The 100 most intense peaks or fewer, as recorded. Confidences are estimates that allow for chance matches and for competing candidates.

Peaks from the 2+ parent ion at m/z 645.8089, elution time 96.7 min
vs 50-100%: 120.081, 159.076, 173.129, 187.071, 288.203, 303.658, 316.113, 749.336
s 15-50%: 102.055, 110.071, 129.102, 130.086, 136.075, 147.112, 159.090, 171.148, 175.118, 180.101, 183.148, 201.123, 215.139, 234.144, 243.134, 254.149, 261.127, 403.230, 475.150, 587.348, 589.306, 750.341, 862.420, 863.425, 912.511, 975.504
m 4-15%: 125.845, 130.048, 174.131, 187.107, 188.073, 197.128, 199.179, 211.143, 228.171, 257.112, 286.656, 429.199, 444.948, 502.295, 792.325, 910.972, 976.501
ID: DAELLC[+57.0215]WDLR - firm
Modified residues: carbamidomethylation on C6; Chemical formula: C56H87N15O18S; Precursor error: -3.2 ppm; Intensity explained: 50%; Taxon: Homo sapiens; Measured neutral mass: 1289.603 Da; Order not shown by the fragments: D1-A2
Ion assignments:
mz,ion
102.055,imm. E
159.076,a(2)
159.090,imm. W
175.118,y(1)
187.071,b(2)
188.073,b(2) M+1
215.139,internal EL-28
243.134,internal EL
288.203,y(2)
316.113,b(3)
403.230,y(3)
429.199,b(4)
589.306,y(4)
749.336,y(5)
750.341,y(5) M+1
862.420,y(6)
863.425,y(6) M+1
975.504,y(7)
976.501,y(7) M+1

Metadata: Organisms in this study: Caenorhabditis elegans and Homo sapiens. The study examines how metazoan cells clear proteins made by stop codon readthrough into the 3′UTR, involving the BAG6 chaperone complex and the ribosome collision sensor GCN1. Proteomics covers affinity pull-downs (GFP-Trap interactome and mRNA pull-down of a YFP reporter) from C. elegans and samples from human HEK293 cells. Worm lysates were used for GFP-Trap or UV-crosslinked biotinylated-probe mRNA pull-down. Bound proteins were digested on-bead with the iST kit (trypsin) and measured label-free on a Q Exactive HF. Cleavage enzyme: trypsin. Instrument and fragmentation method: Q Exactive HF, HCD.